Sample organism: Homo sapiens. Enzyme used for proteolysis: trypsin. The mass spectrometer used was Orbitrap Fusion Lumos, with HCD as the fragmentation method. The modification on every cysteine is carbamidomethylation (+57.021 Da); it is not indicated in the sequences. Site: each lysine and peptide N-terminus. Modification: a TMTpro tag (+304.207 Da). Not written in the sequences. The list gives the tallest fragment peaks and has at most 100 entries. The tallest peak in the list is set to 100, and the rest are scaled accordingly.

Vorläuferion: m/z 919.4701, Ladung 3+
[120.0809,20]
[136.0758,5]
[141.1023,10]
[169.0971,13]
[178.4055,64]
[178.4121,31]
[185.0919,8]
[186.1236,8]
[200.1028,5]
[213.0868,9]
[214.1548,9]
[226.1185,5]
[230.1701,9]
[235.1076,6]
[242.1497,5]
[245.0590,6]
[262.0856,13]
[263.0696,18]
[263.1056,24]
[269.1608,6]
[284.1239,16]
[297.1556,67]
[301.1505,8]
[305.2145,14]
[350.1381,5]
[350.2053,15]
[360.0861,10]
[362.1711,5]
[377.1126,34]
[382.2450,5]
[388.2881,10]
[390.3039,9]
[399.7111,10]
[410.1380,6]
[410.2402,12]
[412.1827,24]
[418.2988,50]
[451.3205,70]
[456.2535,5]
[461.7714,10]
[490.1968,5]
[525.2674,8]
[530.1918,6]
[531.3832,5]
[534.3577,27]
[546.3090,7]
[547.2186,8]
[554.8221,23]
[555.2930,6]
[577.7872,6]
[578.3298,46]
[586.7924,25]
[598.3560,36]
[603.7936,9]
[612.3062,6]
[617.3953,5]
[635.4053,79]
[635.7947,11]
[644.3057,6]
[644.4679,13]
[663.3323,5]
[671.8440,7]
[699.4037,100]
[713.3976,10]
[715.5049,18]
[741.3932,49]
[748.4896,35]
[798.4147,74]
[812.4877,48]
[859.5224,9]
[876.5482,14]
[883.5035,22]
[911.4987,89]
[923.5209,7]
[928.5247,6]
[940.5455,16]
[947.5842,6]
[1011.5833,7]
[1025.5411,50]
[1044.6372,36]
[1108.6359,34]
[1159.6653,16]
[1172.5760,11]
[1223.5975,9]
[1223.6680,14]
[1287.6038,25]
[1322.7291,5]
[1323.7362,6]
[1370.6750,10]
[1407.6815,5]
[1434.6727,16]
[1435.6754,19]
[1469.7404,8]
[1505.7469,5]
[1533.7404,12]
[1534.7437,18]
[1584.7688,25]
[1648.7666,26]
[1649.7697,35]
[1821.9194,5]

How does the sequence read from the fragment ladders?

The precursor at m/z 919.4701 with charge 3+ has a neutral mass of 2755.388 Da.

y ladder as read from the C-terminus, with water plus a proton (19.018) as the base:
y1 451.3205: +432.3027 = K(+304.21)
y2 598.3560: +147.0355 = M(+15.99)
y3 699.4037: +101.0477 = T
y4 812.4877: +113.0840 = L/I
y5 940.5455: +128.0578 = Q
y6 1011.5833: +71.0378 = A
y7 1108.6359: +97.0526 = P
y8 1223.6680: +115.0321 = D
y9 1322.7291: +99.0611 = V
Difference between MH+ and the last y ion: 1433.67 = residues left unassigned

b-ion ladder, read starting at the N-terminus, from a single proton (1.007):
b1 418.2988: +417.2915 = L/I with the terminal +304.21
b2 578.3298: +160.0310 = C(+57.02)
b3 741.3932: +163.0634 = Y
b4 798.4147: +57.0215 = G
b5 911.4987: +113.0840 = L/I
b6 1025.5411: +114.0424 = N
b7 1172.5760: +147.0349 = M(+15.99)
b8 1287.6038: +115.0278 = D
b9 1434.6727: +147.0689 = F
b10 1533.7404: +99.0677 = V
b11 1648.7666: +115.0262 = D

Calculated mass 2755.388 Da; matched peptide LCYGLNM[Oxidation]DFVDPAQITM[Oxidation]K. Caveat: nothing in these steps tells L from I.

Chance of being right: 0.99
Peak identities: 451.3205 [y1+]; 598.3560 [y2+]; 699.4037 [y3+]; 350.2053 [y3++]; 812.4877 [y4+]; 940.5455 [y5+]; 1011.5833 [y6+]; 1108.6359 [y7+]; 554.8221 [y7++]; 1223.6680 [y8+]; 1322.7291 [y9+]; 418.2988 [b1+]; 578.3298 [b2+]; 741.3932 [b3+]; 798.4147 [b4+]; 911.4987 [b5+]; 1025.5411 [b6+]; 1172.5760 [b7+]; 1287.6038 [b8+]; 1434.6727 [b9+]; 1533.7404 [b10+]; 1648.7666 [b11+]; 534.3577 [y2-CH4SO+]; 635.4053 [y3-CH4SO+]; 748.4896 [y4-CH4SO+]; 876.5482 [y5-CH4SO+]; 923.5209 [y5-NH3+]; 461.7714 [y5-H2O++]; 947.5842 [y6-CH4SO+]; 1044.6372 [y7-CH4SO+]; 546.3090 [y7-NH3++]; 1159.6653 [y8-CH4SO+]; 1223.5975 [b8-CH4SO+]; 1370.6750 [b9-CH4SO+]; 1469.7404 [b10-CH4SO+]; 1584.7688 [b11-CH4SO+]; 390.3039 [a1+]; 713.3976 [a3+]; 883.5035 [a5+]; 1505.7469 [a10+]; 141.1023 [int(PA-CO)]; 169.0971 [int(PA)]; 185.0919 [int(DP-CO)]; 200.1028 [int(AQ)]; 213.0868 [int(DP)]; 214.1548 [int(QI-CO)]; 242.1497 [int(QI)]; 262.0856 [int(NM[Oxidation])]; 263.0696 [int(M[Oxidation]D)]; 284.1239 [int(DPA)]; 297.1556 [int(PAQ)]; 362.1711 [int(DFV)]; 377.1126 [int(NM[Oxidation]D)]; 410.1380 [int(M[Oxidation]DF)]; 410.2402 [int(PAQI)]; 412.1827 [int(DPAQ)]; 490.1968 [int(LNM[Oxidation]D)]; 120.0809 [imm(F)]; 136.0758 [imm(Y)]; 305.2145 [cleaved tag]; 1323.7362 [y9+ isotope]; 1435.6754 [b9+ isotope]; 1534.7437 [b10+ isotope]; 1649.7697 [b11+ isotope]